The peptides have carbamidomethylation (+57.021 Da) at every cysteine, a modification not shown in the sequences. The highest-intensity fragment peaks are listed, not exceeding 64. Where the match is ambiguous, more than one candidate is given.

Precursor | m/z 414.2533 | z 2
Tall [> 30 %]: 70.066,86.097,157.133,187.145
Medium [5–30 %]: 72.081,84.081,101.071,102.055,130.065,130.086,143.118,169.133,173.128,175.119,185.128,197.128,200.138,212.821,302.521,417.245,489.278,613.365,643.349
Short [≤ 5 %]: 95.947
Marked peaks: 70.066 is imm(P), 72.081 is imm(V), 86.097 is imm(L/I), 102.055 is imm(E), 175.119 is y1, 187.145 is a2, 197.128 is b2-H2O, 417.245 is y3, 613.365 is y5
ID: TIPVLER
Match confidence: 45%
Competing matches: TLPVLER, probability 45%

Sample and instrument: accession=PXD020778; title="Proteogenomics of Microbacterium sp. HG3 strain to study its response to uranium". The sample was sourced from Microbacterium sp. Sample details: strain: HG3. Proteolytic enzyme: trypsin. The experiment used Q Exactive HF as its mass spectrometer.